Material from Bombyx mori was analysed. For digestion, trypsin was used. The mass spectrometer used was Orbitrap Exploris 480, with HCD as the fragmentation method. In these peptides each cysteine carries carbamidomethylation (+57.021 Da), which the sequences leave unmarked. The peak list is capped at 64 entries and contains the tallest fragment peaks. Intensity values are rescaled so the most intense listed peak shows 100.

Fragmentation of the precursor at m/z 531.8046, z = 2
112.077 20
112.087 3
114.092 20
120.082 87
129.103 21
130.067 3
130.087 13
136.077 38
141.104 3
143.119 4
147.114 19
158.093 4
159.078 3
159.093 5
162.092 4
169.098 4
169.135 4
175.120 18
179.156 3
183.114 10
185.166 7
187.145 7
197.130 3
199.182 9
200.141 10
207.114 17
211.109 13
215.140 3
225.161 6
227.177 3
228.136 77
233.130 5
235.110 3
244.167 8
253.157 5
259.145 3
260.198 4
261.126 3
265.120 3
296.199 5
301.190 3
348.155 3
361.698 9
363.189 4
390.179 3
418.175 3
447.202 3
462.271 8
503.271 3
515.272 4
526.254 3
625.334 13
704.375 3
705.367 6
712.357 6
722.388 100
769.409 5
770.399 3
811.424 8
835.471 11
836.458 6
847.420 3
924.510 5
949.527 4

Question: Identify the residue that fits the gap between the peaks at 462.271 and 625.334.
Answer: The two peaks differ by 163.063; this matches tyrosine (Y), residue mass 163.063.

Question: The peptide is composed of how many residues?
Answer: Its length is 9 residues.

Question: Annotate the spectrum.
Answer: y1 +R 175.12; y4 +SVT 462.27; y5 +Y 625.33; y6 +P 722.39; y6^2 361.70; y7 +I 835.47; b2 +LN 228.14; y1-NH3 158.09; y2-NH3 259.15; y6-H2O 704.38; y6-NH3 705.37; b2-NH3 211.11; a2 200.14; int PY-CO 233.13; int PY 261.13; int PYS 348.16; imm(R-NH3) 112.09; imm(Y) 136.08

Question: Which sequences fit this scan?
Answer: {"LNIPYSVTR": "99%"}

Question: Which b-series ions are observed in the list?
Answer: b2.

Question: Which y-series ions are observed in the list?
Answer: y1, y4, y5, y6 and y7.

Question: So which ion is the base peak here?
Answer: It is y6 at m/z 722.388: the last 6 residues (PYSVTR), charge 1+.